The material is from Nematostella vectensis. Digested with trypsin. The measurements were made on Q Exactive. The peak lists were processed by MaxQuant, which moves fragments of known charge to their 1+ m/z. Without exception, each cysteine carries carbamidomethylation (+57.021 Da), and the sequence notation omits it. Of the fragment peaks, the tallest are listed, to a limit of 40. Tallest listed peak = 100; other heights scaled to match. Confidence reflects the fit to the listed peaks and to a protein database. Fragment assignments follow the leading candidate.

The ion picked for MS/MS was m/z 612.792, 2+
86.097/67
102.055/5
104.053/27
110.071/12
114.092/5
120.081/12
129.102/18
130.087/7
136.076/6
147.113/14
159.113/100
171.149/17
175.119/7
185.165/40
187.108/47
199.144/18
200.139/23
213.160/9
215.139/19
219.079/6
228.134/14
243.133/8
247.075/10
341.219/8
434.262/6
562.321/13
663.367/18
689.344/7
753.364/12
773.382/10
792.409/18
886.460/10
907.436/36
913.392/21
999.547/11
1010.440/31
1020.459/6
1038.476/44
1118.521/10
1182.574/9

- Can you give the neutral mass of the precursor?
  Taking the proton mass 1.00728 off the m/z and then multiplying by 2 gives 1223.569 Da.

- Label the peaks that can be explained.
  y1 147.113
y4 434.262
y6 562.321
y7 663.367
y8 792.409
y9 907.436
y10 1038.476
b2 187.108
y1-H2O 129.102
y1-NH3 130.087
y10-H2O 1020.459
a2 159.113
MD-CO internal 219.079
MD internal 247.075
immonium L/I 86.097
immonium E 102.055
immonium M 104.053

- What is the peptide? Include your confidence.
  {"SVMDETGASSIK": 0.99}

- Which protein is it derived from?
  K Homology domain-containing protein (NEMVEDRAFT_v1g247556, A7SUX0), residues 182 to 193 (not unique: other genes encoding it, 1).

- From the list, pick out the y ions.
  y1, y4, y6, y7, y8, y9 and y10.

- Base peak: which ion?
  The peak at m/z 159.113 is the ion a2, which here means the first 2 residues (SV), charge 1+, minus CO.

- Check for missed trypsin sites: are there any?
  None.